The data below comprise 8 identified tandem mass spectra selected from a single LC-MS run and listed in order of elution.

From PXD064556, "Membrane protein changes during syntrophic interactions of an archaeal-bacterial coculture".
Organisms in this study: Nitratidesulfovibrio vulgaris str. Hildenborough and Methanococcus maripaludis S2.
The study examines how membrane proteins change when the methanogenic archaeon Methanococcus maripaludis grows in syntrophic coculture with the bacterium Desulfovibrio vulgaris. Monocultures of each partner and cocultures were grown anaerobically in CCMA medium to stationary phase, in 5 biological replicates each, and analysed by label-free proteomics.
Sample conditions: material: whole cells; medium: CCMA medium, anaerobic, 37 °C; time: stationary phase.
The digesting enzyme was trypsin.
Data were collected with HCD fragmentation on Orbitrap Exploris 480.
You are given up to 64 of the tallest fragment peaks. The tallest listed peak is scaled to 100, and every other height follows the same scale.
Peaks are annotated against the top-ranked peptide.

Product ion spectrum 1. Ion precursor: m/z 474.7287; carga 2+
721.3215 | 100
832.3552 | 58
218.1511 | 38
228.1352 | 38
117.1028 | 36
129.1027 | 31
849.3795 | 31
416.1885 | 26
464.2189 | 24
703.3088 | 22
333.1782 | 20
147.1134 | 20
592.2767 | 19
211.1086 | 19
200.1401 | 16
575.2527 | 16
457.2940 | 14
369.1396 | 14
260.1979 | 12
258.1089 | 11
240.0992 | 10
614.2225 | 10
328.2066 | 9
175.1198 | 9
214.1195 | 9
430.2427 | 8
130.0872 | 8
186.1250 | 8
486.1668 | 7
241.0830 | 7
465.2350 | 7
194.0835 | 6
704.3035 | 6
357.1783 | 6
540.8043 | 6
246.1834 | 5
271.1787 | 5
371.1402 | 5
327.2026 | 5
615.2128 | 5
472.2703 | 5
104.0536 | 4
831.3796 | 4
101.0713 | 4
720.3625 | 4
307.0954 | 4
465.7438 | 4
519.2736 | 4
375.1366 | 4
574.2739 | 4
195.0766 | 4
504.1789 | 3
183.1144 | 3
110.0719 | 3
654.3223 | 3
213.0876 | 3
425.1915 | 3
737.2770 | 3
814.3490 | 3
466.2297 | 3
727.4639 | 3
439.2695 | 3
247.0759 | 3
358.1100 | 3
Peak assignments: 147.1134 -> y1, 218.1511 -> y2, 333.1782 -> y3, 464.2189 -> y4, 592.2767 -> y5, 721.3215 -> y6, 849.3795 -> y7, 425.1915 -> y7++, 228.1352 -> b2, 357.1783 -> b3, 129.1027 -> y1-H2O, 130.0872 -> y1-NH3, 575.2527 -> y5-NH3, 703.3088 -> y6-H2O, 832.3552 -> y7-NH3, 416.1885 -> y7-H2O++, 211.1086 -> b2-NH3, 200.1401 -> a2, 240.0992 -> int. QE-H2O, 247.0759 -> int. MD, 258.1089 -> int. QE, 375.1366 -> int. QMD, 504.1789 -> int. EQMD, 101.0713 -> immonium Q, 104.0536 -> immonium M
ID: VQEQMDAK
Probability: 99%
Precursor error: +4.9 ppm
Species: Nitratidesulfovibrio vulgaris

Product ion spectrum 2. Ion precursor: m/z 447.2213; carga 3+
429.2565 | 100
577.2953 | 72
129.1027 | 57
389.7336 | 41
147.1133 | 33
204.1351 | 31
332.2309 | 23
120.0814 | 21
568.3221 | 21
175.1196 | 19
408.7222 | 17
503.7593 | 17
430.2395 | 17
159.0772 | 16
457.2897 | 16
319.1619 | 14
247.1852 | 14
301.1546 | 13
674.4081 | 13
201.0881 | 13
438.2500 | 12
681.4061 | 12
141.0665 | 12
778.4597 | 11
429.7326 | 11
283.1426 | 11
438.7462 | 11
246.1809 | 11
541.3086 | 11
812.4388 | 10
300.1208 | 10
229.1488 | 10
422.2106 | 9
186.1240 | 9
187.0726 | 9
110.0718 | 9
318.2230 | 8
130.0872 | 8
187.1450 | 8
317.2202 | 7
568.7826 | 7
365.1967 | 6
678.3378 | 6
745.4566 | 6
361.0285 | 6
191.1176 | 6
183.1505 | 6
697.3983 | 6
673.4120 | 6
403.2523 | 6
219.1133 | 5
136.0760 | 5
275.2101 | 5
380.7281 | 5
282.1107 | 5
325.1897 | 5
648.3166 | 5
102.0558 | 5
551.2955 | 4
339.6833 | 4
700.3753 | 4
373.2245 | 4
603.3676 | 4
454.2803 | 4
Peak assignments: 175.1196 -> y1, 503.7593 -> y8++, 577.2953 -> y9++, 187.0726 -> b2, 568.7826 -> y9-NH3++, 159.0772 -> a2, 102.0558 -> immonium E, 120.0814 -> immonium F
ID: GEFTREEGMKR
Probability: 90%
Precursor error: +5.2 ppm
Species: Nitratidesulfovibrio vulgaris
Probably mixed in: NPINHIGK, charge 2, m/z 446.76; its peaks: 147.1133 -> y1, 204.1351 -> y2, 317.2202 -> y3, 325.1897 -> b3, 454.2803 -> y4, 568.3221 -> y5, 681.4061 -> y6, 778.4597 -> y7

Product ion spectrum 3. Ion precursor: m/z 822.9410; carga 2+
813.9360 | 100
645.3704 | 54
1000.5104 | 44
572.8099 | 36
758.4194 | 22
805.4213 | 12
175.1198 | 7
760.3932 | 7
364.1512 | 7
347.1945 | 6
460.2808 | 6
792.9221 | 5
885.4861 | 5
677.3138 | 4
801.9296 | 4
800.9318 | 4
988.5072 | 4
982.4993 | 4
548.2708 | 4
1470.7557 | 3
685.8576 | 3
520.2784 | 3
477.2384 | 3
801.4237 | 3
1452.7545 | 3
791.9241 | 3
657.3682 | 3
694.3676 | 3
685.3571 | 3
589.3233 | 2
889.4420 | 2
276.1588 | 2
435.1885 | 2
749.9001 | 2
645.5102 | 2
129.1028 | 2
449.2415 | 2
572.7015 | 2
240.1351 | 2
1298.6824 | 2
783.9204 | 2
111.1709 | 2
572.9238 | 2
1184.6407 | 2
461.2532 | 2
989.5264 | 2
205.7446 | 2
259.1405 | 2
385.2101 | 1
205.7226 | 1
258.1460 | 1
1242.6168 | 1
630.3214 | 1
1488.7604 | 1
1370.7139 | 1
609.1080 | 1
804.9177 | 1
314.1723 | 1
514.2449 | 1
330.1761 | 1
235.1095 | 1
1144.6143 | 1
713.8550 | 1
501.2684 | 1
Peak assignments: 175.1198 -> y1, 461.2532 -> y4, 645.3704 -> y6, 760.3932 -> y7, 889.4420 -> y8, 988.5072 -> y9, 1144.6143 -> y10, 572.8099 -> y10++, 630.3214 -> y11++, 694.3676 -> y12++, 758.4194 -> y13++, 258.1460 -> b2, 501.2684 -> b4, 657.3682 -> b5, 885.4861 -> b7, 1000.5104 -> b8, 1184.6407 -> b10, 1298.6824 -> b11, 685.3571 -> b12++, 1470.7557 -> b13, 259.1405 -> y2-NH3, 330.1761 -> y3-NH3, 1242.6168 -> y11-NH3, 1370.7139 -> y12-NH3, 685.8576 -> y12-NH3++, 749.9001 -> y13-NH3++, 240.1351 -> b2-H2O, 982.4993 -> b8-H2O, 1452.7545 -> b13-H2O, 813.9360 -> precursor-H2O++
ID: EKKDRVEDALNATR
Probability: 99%
Precursor error: +5.1 ppm
Species: Nitratidesulfovibrio vulgaris

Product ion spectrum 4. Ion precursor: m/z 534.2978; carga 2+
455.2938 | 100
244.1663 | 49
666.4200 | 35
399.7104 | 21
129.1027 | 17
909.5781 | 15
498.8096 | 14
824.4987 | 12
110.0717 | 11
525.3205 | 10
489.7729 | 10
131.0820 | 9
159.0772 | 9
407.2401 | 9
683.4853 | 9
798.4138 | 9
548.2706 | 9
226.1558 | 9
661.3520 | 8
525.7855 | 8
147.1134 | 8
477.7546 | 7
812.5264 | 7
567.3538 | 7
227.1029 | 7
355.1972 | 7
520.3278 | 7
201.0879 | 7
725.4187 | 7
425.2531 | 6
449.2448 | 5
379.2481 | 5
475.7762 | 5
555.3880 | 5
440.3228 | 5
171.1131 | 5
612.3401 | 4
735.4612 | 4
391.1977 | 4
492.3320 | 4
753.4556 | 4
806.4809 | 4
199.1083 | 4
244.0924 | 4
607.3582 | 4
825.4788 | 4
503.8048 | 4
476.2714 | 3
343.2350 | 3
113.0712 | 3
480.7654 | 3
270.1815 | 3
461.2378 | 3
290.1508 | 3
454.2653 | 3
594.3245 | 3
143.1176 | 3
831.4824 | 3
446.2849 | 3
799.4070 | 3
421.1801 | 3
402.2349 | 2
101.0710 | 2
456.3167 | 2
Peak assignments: 461.2378 -> y4, 548.2706 -> y5, 661.3520 -> y6, 798.4138 -> y7, 399.7104 -> y7++, 449.2448 -> y8++, 477.7546 -> y9++, 171.1131 -> b2, 270.1815 -> b3, 407.2401 -> b4, 520.3278 -> b5, 607.3582 -> b6, 735.4612 -> b7, 425.2531 -> b8++, 489.7729 -> b9++, 201.0879 -> y2-H2O, 391.1977 -> y7-NH3++, 831.4824 -> b8-H2O, 480.7654 -> b9-H2O++, 143.1176 -> a2, 379.2481 -> a4, 492.3320 -> a5, 525.7855 -> precursor-NH3++, 110.0717 -> immonium H
ID: LGVHLSKNEA
Probability: 99%
Precursor error: +3.7 ppm
Species: Nitratidesulfovibrio vulgaris

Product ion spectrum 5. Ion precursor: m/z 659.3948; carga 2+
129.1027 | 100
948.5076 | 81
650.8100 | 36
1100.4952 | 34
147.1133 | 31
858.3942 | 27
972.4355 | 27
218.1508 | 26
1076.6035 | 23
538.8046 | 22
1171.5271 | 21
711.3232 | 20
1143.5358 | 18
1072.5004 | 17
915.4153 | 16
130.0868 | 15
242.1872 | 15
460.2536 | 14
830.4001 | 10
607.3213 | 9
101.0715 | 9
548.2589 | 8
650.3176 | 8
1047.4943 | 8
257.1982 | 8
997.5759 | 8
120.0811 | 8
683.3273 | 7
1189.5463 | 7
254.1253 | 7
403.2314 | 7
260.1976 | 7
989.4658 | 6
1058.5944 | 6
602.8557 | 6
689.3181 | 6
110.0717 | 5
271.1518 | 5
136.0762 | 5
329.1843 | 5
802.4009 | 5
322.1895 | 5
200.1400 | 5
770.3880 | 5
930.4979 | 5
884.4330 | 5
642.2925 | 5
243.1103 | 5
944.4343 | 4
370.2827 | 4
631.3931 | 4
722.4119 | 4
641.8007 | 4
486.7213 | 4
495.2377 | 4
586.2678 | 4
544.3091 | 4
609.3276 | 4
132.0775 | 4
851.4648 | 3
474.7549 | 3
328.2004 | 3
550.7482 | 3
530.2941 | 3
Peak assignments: 147.1133 -> y1, 260.1976 -> y2, 609.3276 -> y5, 722.4119 -> y6, 948.5076 -> y8, 474.7549 -> y8++, 1076.6035 -> y9, 538.8046 -> y9++, 602.8557 -> y10++, 242.1872 -> b2, 370.2827 -> b3, 1058.5944 -> b9, 129.1027 -> y1-H2O, 130.0868 -> y1-NH3, 930.4979 -> y8-H2O, 530.2941 -> y9-NH3++, 689.3181 -> int. PELYGE, 136.0762 -> immonium Y
ID: IKKPELYGEIK
Probability: 99%
Precursor error: +3.5 ppm
Species: Methanococcus maripaludis
Probably mixed in: NRYNYFGGQAK, charge 2, m/z 659.32; its peaks: 218.1508 -> y2, 271.1518 -> b2, 403.2314 -> y4, 460.2536 -> y5, 548.2589 -> b4, 607.3213 -> y6, 711.3232 -> b5, 770.3880 -> y7, 858.3942 -> b6, 884.4330 -> y8, 915.4153 -> b7, 972.4355 -> b8, 1047.4943 -> y9, 1100.4952 -> b9, 1171.5271 -> b10

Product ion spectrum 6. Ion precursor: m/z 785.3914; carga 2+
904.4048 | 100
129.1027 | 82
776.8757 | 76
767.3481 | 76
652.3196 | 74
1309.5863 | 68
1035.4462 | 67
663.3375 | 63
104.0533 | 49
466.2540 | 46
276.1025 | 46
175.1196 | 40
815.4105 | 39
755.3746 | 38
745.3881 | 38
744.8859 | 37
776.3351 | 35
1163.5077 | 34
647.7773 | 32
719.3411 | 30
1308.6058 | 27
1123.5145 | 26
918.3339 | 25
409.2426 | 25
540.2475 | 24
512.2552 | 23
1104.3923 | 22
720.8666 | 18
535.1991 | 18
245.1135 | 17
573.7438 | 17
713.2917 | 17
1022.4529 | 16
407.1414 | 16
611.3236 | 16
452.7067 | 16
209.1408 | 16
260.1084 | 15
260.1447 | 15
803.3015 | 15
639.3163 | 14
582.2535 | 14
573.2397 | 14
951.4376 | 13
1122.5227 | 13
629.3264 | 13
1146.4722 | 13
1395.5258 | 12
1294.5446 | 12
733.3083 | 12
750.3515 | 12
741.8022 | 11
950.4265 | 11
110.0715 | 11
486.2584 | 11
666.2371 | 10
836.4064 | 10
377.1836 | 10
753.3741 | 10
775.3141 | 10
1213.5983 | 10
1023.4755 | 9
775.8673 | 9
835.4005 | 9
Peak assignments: 245.1135 -> y2, 755.3746 -> y7, 1213.5983 -> y11, 815.4105 -> b7, 486.2584 -> b8++, 663.3375 -> b12++, 776.8757 -> precursor-NH3++, 104.0533 -> immonium M
ID: RAEMIVDRPAGEPE
Probability: 90%
Precursor error: +4.2 ppm
Species: Nitratidesulfovibrio vulgaris

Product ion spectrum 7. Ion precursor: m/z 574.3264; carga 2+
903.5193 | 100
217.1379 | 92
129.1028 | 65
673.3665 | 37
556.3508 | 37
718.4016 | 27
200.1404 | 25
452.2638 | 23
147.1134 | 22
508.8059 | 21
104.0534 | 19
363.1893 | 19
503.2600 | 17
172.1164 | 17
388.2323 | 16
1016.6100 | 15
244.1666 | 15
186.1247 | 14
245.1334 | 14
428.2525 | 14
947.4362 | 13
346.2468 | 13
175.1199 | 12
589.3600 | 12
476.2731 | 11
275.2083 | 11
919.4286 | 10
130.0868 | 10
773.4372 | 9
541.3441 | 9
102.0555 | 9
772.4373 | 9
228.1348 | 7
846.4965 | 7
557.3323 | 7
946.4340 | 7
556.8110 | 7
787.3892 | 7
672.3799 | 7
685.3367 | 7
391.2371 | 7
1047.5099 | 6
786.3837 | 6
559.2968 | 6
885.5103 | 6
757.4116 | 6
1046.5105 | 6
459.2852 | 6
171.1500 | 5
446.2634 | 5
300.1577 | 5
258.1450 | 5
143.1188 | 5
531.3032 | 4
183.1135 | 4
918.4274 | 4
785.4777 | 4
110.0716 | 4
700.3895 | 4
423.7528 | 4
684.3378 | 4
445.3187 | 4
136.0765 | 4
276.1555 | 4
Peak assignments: 147.1134 -> y1, 276.1555 -> y2, 363.1893 -> y3, 476.2731 -> y4, 589.3600 -> y5, 718.4016 -> y6, 846.4965 -> y7, 423.7528 -> y7++, 903.5193 -> y8, 452.2638 -> y8++, 1016.6100 -> y9, 508.8059 -> y9++, 245.1334 -> b2, 559.2968 -> b5, 672.3799 -> b6, 129.1028 -> y1-H2O, 130.0868 -> y1-NH3, 258.1450 -> y2-H2O, 700.3895 -> y6-H2O, 885.5103 -> y8-H2O, 217.1379 -> a2, 531.3032 -> a5, 186.1247 -> int. GK, 428.2525 -> int. IGKE, 102.0555 -> immonium E, 104.0534 -> immonium M
ID: MIGKEIISEK
Probability: 99%
Precursor error: +5.6 ppm
Species: Methanococcus maripaludis
Probably mixed in: LKEMGNSGEVVADNVR, charge 3, m/z 573.29; its peaks: 175.1199 -> y1, 388.2323 -> y3, 503.2600 -> y4, 673.3665 -> y6, 772.4373 -> y7, 946.4340 -> b9

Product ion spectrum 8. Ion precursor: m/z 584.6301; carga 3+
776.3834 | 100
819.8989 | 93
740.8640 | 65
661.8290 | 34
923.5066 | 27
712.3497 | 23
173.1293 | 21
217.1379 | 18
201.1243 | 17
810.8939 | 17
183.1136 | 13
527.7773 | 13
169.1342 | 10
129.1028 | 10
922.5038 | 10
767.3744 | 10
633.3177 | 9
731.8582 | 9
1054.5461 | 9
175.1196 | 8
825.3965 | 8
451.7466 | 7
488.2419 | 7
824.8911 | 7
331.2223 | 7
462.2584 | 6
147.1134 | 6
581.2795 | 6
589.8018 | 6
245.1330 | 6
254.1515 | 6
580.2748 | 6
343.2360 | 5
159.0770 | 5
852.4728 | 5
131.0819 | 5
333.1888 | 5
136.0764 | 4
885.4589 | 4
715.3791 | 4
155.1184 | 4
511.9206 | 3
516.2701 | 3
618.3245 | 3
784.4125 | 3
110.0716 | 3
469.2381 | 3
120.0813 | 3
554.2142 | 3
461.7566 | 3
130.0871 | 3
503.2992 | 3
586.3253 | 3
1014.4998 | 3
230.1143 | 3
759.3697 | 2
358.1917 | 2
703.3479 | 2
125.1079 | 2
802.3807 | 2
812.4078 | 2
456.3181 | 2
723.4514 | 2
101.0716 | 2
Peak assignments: 175.1196 -> y1, 331.2223 -> y2, 451.7466 -> y8++, 516.2701 -> y9++, 589.8018 -> y10++, 633.3177 -> y11++, 661.8290 -> y12++, 712.3497 -> y13++, 740.8640 -> y14++, 776.3834 -> y15++, 819.8989 -> y16++, 201.1243 -> b2, 784.4125 -> y7-NH3, 885.4589 -> y8-NH3, 1014.4998 -> y9-NH3, 731.8582 -> y14-H2O++, 767.3744 -> y15-H2O++, 810.8939 -> y16-H2O++, 183.1136 -> b2-H2O, 254.1515 -> b3-H2O, 469.2381 -> b6-H2O, 703.3479 -> b8-H2O, 173.1293 -> a2, 131.0819 -> int. SA-CO, 159.0770 -> int. SA, 230.1143 -> int. AGT, 120.0813 -> immonium F
ID: LSAGTGSFETGANVERR
Probability: 99%
Precursor error: +4.9 ppm
Species: Nitratidesulfovibrio vulgaris